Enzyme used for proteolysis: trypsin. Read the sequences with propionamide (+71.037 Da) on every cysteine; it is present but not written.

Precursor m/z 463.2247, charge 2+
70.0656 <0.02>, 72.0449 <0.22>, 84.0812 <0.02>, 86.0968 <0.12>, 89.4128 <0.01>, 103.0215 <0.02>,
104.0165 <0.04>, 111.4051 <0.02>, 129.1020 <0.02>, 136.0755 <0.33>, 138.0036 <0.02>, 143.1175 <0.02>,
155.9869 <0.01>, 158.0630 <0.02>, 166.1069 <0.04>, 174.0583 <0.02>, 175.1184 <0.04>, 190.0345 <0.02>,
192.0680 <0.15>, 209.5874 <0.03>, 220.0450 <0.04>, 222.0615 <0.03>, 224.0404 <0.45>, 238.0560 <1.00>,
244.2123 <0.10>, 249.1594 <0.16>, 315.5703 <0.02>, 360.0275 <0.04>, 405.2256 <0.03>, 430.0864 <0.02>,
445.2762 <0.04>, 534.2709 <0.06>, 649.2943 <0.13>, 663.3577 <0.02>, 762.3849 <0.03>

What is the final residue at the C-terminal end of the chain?
R (arginine).

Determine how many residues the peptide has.
Residue count: 7.

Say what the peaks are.
mz,ion
175.1184,y1
405.2256,y3
534.2709,y4
649.2943,y5
762.3849,y6
249.1594,a2
86.0968,imm L/I
136.0755,imm Y

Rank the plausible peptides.
YLDEMVR - 98%

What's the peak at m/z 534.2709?
m/z 534.2709 is y4: the last 4 residues (EMVR), charge 1+.

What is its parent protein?
Trimethylguanosine synthase (Tgs1, Q923W1), residues 131 to 137.

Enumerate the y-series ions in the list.
y1, y3, y4, y5 and y6.

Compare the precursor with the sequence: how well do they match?
The calculated m/z is 463.2260, so the error is -2.9 ppm.